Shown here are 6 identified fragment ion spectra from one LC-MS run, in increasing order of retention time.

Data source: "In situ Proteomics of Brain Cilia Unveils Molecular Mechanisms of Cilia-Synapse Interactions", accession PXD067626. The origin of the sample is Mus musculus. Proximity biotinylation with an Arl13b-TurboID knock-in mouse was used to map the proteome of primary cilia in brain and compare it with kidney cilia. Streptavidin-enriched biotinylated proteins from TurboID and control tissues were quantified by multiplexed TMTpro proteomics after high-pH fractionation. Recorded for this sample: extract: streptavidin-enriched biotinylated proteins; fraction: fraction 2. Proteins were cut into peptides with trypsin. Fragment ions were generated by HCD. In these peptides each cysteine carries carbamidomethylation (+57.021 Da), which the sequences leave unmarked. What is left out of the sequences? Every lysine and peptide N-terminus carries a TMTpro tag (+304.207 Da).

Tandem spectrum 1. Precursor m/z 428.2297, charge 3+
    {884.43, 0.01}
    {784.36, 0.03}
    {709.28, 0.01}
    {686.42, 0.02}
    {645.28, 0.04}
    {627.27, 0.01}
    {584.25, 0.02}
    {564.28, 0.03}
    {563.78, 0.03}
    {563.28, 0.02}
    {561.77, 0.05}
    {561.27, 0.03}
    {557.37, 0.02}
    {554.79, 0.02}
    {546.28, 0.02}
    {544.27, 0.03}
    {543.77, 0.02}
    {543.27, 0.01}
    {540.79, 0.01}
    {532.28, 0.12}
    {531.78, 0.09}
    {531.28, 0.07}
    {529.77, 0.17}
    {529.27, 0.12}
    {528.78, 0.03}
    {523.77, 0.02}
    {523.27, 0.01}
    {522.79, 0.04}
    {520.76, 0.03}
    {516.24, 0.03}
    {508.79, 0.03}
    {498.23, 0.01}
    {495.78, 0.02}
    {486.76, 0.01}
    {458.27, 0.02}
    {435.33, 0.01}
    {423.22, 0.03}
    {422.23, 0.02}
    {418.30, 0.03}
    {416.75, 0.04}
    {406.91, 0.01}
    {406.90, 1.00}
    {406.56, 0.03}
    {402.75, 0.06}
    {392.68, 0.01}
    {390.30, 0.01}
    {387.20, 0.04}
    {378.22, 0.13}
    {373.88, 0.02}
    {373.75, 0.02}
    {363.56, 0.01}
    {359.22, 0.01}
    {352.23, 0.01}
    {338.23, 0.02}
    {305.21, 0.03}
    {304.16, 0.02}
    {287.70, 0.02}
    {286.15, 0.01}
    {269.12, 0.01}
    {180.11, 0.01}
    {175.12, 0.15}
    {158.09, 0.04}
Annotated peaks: y1 +R = 175.12 | y2 +E = 304.16 | y5 +EEM[Oxidation] = 709.28 | b1 +L = 418.30 | b2++ +R = 287.70 | b3++ +E = 352.23 | b4++ +E = 416.75 | b6++ +M[Oxidation]E = 554.79 | y1-NH3 = 158.09 | y2-H2O = 286.15 | y3-CH4SO = 387.20 | y4-CH4SO = 516.24 | y5-CH4SO = 645.28 | b2-NH3 = 557.37 | b3-NH3 = 686.42 | a1 = 390.30 | p-CH4SO+++ = 406.90 | p-H2O+++ = 422.23 | tag ion = 305.21
Possible peptides:
#1 LREEM[Oxidation]ER (highly likely, 90%)
Intensity explained: 51%
Order taken from the database: none

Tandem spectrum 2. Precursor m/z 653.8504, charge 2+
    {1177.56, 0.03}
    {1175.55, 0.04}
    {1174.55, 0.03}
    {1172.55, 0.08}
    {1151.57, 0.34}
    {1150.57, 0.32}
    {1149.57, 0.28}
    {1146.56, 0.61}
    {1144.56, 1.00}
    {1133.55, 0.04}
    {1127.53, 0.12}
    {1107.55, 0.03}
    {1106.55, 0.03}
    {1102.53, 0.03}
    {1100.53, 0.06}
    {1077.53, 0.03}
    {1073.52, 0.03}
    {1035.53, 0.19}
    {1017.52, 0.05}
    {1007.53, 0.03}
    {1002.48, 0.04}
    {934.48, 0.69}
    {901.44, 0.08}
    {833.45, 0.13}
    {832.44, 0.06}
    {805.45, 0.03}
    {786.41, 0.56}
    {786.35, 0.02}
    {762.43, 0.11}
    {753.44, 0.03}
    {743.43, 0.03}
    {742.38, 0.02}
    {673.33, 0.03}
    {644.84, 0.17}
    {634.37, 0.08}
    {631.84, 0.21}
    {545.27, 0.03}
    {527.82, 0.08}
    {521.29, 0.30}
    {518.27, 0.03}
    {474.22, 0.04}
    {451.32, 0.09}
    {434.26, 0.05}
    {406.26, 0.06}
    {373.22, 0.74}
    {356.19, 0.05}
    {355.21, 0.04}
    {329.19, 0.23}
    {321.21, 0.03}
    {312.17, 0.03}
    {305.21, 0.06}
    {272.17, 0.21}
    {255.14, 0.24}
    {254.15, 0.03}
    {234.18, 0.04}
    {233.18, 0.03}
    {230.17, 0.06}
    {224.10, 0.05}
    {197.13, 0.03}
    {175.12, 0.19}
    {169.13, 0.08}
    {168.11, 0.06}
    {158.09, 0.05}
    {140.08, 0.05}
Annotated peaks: y1 +R = 175.12 | y2 +P = 272.17 | y3 +T = 373.22 | y5 +GD = 545.27 | y6 +Q = 673.33 | y7 +L = 786.41 | y8 +D = 901.44 | b1 +T = 406.26 | b2 +D = 521.29 | b3 +L = 634.37 | b4 +Q = 762.43 | b6 +GD = 934.48 | b7 +T = 1035.53 | y1-NH3 = 158.09 | y2-NH3 = 255.14 | y3-H2O = 355.21 | y3-NH3 = 356.19 | b7-H2O = 1017.52 | a7 = 1007.53 | p-H2O++ = 644.84 | tag ion = 305.21
Possible peptides:
#1 TDLQGDTPR (almost certain, 99%)
Intensity explained: 46%
Organism: Mus musculus
Order taken from the database: G5-D6

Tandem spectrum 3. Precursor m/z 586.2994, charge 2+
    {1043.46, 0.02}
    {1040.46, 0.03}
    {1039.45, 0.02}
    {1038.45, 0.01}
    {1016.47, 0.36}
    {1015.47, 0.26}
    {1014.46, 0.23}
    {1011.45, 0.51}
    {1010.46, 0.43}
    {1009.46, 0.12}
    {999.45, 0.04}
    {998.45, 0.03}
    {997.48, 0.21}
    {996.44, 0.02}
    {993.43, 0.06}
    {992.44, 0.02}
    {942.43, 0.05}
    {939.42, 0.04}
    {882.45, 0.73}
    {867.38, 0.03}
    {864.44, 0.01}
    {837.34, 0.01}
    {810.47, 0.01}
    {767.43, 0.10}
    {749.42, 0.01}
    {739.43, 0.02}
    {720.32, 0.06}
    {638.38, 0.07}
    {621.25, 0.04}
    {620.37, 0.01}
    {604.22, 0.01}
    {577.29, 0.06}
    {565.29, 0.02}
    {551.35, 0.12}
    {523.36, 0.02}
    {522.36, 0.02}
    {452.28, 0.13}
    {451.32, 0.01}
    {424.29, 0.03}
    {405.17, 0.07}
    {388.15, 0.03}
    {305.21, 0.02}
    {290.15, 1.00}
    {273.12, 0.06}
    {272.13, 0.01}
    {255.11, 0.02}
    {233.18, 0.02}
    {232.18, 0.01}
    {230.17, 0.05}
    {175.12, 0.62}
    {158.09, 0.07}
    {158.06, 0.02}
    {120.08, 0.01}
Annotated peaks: y1 +R = 175.12 | y2 +D = 290.15 | y3 +D = 405.17 | y5 +SE = 621.25 | y6 +V = 720.32 | b1 +F = 452.28 | b2 +V = 551.35 | b3 +S = 638.38 | b4 +E = 767.43 | b5 +D = 882.45 | b6 +D = 997.48 | y1-NH3 = 158.09 | y2-H2O = 272.13 | y2-NH3 = 273.12 | y3-NH3 = 388.15 | y5-NH3 = 604.22 | b3-H2O = 620.37 | b4-H2O = 749.42 | b5-H2O = 864.44 | a1 = 424.29 | a2 = 523.36 | a4 = 739.43 | p-H2O++ = 577.29 | Imm-F = 120.08 | tag ion = 305.21
Possible peptides:
#1 FVSEDDR (almost certain, 99%)
Intensity explained: 59%
Organism: Mus musculus
Order taken from the database: none

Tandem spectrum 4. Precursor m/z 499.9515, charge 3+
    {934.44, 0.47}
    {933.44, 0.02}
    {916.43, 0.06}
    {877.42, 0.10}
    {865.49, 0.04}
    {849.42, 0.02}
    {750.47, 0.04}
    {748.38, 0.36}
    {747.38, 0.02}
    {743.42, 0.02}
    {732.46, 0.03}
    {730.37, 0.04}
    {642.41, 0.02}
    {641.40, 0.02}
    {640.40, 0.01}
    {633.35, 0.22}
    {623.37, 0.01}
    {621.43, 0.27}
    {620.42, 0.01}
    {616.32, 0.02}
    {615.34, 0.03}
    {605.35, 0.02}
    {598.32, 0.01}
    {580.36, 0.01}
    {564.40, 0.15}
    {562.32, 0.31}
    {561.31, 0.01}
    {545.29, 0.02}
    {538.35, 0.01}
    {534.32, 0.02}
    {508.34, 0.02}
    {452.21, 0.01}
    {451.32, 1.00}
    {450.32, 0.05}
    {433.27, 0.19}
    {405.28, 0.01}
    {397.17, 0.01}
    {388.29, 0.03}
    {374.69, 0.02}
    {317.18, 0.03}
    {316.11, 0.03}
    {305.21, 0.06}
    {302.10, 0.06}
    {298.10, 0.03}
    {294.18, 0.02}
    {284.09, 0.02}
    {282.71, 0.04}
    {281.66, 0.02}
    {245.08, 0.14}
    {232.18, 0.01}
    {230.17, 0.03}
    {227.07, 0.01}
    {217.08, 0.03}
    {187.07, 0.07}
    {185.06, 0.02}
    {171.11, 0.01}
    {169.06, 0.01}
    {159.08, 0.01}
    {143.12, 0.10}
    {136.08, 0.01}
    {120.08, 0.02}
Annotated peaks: y1 +K = 451.32 | y2 +L = 564.40 | y2++ = 282.71 | y3 +G = 621.43 | y4 +E = 750.47 | y5 +D = 865.49 | b1 +Q = 433.27 | b2 +E = 562.32 | b3 +A = 633.35 | b4 +D = 748.38 | b5 +E = 877.42 | b6 +G = 934.44 | y4-H2O = 732.46 | b2-NH3 = 545.29 | b3-H2O = 615.34 | b3-NH3 = 616.32 | b4-H2O = 730.37 | b6-H2O = 916.43 | a1 = 405.28 | a2 = 534.32 | a3 = 605.35 | a5 = 849.42 | int GL-CO = 143.12 | int AD-CO = 159.08 | int GL = 171.11 | int AD = 187.07 | int DE-CO = 217.08 | int DE-H2O = 227.07 | int DE = 245.08 | int DEG-H2O = 284.09 | int EAD-H2O = 298.10 | int DEG = 302.10 | int EAD = 316.11 | tag ion = 305.21
Possible peptides:
#1 QEADEGLK (almost certain, 99%)
Intensity explained: 89%
Organism: Mus musculus
Order taken from the database: none

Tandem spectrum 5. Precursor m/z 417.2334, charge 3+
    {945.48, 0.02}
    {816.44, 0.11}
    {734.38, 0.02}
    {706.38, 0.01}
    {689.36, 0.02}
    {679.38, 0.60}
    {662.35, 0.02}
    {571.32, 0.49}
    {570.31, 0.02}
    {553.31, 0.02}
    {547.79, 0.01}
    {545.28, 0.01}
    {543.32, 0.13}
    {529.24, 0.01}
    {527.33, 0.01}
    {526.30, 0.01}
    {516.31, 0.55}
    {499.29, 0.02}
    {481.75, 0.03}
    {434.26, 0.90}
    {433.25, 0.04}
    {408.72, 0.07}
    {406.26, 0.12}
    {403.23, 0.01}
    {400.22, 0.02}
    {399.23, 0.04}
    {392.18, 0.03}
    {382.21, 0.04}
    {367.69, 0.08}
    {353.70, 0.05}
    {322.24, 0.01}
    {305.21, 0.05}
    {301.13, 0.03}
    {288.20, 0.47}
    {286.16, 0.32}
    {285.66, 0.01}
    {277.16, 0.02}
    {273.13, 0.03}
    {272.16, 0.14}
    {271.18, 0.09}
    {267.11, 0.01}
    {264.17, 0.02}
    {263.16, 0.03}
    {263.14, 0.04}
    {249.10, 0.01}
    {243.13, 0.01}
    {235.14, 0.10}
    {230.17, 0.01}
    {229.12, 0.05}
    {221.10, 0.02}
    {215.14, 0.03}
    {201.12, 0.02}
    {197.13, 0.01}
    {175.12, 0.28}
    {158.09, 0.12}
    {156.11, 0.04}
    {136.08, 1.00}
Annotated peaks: y1 +R = 175.12 | y2 +L = 288.20 | y4 +VE = 516.31 | y5 +Y = 679.38 | y6 +H = 816.44 | y6++ = 408.72 | b1 +E = 434.26 | b2 +H = 571.32 | b2++ = 286.16 | b3 +Y = 734.38 | b3++ = 367.69 | b5++ +VE = 481.75 | y1-NH3 = 158.09 | y2-NH3 = 271.18 | y3-H2O = 399.23 | y3-NH3 = 400.22 | y4-NH3 = 499.29 | y5-NH3 = 662.35 | b2-H2O = 553.31 | b2-H2O++ = 277.16 | a1 = 406.26 | a2 = 543.32 | a3 = 706.38 | int VE-CO = 201.12 | int EL-CO = 215.14 | int VE = 229.12 | int YV-CO = 235.14 | int EL = 243.13 | int YV = 263.14 | int HY-CO = 273.13 | int HY = 301.13 | int YVE = 392.18 | int HYVE = 529.24 | Imm-Y = 136.08 | tag ion = 305.21
Possible peptides:
#1 EHYVELR (highly likely, 95%)
Intensity explained: 91%
Order taken from the database: V4-E5

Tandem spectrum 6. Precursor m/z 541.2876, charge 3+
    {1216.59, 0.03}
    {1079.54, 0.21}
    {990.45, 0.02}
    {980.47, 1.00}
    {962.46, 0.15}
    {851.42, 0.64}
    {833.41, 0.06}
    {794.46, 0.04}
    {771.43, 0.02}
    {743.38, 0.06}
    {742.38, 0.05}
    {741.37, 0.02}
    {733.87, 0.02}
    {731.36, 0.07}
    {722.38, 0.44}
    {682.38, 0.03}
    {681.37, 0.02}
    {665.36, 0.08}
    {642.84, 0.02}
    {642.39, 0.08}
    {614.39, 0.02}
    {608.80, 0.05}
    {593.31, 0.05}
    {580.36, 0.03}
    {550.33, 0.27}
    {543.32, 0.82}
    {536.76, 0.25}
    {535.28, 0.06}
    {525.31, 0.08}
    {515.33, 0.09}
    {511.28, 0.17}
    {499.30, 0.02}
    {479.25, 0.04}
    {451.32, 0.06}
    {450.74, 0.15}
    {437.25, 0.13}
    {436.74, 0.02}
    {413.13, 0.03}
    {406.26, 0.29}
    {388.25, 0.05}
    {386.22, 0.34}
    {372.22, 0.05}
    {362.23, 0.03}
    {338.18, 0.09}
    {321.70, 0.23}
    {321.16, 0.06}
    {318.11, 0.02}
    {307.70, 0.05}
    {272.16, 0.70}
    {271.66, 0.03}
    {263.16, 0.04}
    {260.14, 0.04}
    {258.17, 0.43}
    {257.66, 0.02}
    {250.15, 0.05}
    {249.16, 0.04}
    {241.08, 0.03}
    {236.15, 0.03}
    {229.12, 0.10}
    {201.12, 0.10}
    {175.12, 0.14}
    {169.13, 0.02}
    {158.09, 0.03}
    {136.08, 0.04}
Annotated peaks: y1 +R = 175.12 | y2 +Y = 338.18 | y3 +V = 437.25 | y4 +I = 550.33 | y5 +D = 665.36 | y6 +G = 722.38 | y7 +E = 851.42 | y8 +E = 980.47 | y9 +V = 1079.54 | y10 +H = 1216.59 | y10++ = 608.80 | b1 +T = 406.26 | b2 +H = 543.32 | b2++ = 272.16 | b3 +V = 642.39 | b3++ = 321.70 | b4 +E = 771.43 | b4++ = 386.22 | b5++ +E = 450.74 | b6++ +G = 479.25 | b7++ +D = 536.76 | b8++ +I = 593.31 | b9++ +V = 642.84 | y1-NH3 = 158.09 | y2-NH3 = 321.16 | y7-H2O = 833.41 | y8-H2O = 962.46 | b2-H2O = 525.31 | b2-H2O++ = 263.16 | a2 = 515.33 | a3 = 614.39 | p-H2O+++ = 535.28 | int VE-CO = 201.12 | int VE = 229.12 | Imm-Y = 136.08
Possible peptides:
#1 THVEEGDIVYR (almost certain, 99%)
Intensity explained: 82%
Organism: Mus musculus
Order taken from the database: none